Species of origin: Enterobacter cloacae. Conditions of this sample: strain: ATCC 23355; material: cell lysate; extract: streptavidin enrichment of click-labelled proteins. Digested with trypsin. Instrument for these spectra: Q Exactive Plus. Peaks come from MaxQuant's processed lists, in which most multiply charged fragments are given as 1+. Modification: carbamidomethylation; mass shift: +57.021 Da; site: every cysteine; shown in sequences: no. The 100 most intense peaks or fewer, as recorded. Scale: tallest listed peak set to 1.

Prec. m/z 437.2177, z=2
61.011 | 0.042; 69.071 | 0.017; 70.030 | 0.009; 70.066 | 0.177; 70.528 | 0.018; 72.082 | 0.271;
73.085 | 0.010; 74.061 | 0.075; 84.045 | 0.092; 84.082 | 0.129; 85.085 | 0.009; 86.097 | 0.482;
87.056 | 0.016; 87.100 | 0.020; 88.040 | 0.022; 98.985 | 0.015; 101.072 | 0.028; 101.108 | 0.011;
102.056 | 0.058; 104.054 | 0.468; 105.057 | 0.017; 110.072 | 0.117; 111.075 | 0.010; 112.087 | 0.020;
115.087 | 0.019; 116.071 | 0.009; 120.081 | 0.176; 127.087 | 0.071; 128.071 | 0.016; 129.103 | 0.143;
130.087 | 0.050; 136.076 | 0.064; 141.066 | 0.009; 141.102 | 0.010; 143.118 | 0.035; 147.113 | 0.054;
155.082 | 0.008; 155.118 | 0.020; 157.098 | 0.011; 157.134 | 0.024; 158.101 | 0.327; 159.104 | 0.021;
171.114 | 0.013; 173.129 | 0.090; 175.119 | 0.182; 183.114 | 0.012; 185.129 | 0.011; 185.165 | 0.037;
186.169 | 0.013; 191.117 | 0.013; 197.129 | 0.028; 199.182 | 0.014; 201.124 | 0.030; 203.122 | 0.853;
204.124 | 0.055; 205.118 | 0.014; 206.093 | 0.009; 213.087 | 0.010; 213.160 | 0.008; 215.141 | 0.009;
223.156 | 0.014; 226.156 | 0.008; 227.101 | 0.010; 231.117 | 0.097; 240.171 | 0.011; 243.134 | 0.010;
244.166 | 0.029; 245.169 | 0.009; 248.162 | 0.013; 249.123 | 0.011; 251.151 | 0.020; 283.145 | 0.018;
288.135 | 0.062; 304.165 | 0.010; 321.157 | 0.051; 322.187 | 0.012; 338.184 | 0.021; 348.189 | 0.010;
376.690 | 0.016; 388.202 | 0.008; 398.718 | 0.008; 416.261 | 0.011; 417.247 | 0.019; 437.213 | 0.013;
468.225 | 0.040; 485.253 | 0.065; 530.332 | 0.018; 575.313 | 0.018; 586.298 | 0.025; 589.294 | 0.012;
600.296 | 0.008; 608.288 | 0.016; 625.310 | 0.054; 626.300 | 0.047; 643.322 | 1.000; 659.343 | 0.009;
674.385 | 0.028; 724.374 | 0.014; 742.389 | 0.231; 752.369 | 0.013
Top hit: MVGTFYR (prob. 99%)
Formula: C40H60N10O10S
Theoretical neutral mass: 872.4215 Da
Share of listed intensity explained: 61%
Bond coverage: 6 of 6
Measured neutral mass: 872.421 Da
Peak assignments: 643.322 is y5 | 203.122 is a2 | 104.054 is imm M | 72.082 is imm V | 742.389 is y6 | 175.119 is y1 | 120.081 is imm F | 129.103 is VG-28 internal | 231.117 is b2 | 74.061 is imm T | 485.253 is y3 | 136.076 is imm Y | 288.135 is b3 | 204.124 is a2 13C | 625.310 is y5-18 | 321.157 is y2-17 | 626.300 is y5-17 | 468.225 is y3-17 | 586.298 is y4 | 338.184 is y2 | 112.087 is imm R-17 | 105.057 is imm M 13C | 724.374 is y6-18 | 157.098 is VG internal | 249.123 is TF internal | 73.085 is imm V 13C